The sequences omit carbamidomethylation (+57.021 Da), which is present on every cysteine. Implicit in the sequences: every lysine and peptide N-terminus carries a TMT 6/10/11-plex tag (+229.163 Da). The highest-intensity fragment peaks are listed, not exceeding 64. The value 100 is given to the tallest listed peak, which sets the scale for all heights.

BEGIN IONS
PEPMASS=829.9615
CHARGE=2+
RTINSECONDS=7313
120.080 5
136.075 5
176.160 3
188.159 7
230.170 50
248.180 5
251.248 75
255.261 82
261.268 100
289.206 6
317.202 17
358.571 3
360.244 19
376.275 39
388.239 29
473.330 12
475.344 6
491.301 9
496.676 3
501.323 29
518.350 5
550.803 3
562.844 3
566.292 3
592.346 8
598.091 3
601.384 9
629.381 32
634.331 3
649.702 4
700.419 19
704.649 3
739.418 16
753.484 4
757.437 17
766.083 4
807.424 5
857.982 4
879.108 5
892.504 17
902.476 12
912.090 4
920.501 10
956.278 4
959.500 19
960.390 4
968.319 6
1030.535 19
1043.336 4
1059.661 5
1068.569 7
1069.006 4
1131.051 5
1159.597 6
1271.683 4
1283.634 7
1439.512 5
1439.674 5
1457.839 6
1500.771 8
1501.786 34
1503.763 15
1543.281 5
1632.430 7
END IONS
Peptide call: SALQAGYFTDK
Chance of being right: 99%
Chemical formula: C70[13C]8H121N15[15N]2O22; Share of listed intensity explained: 47%; Bonds covered: 10 of 10; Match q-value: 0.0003; Order not shown by the fragments: none
Assignments: 120.080 is imm F, 136.075 is imm Y, 230.170 is cleaved tag, 289.206 is a1, 317.202 is b1, 360.244 is a2, 376.275 is y1, 388.239 is b2, 473.330 is a3, 491.301 is y2, 501.323 is b3, 592.346 is y3, 601.384 is a4, 629.381 is b4, 700.419 is b5, 739.418 is y4, 757.437 is b6, 892.504 is a7, 902.476 is y5, 920.501 is b7, 959.500 is y6, 1030.535 is y7, 1271.683 is y9, 1283.634 is b10

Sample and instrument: Sample organism: Mytilus galloprovincialis. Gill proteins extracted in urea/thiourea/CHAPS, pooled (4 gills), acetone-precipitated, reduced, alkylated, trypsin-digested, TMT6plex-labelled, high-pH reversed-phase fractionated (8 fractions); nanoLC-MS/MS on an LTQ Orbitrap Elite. Conditions of this sample: run type: fraction series; material: gills; mixed conditions: control, solvent control (acetone) and TDCPP 10 µg/L at 7 and 28 days; extract: high pH reversed-phase peptide fraction; fraction: fraction 5. Proteins were cut into peptides with trypsin. Data acquired on LTQ Orbitrap Elite.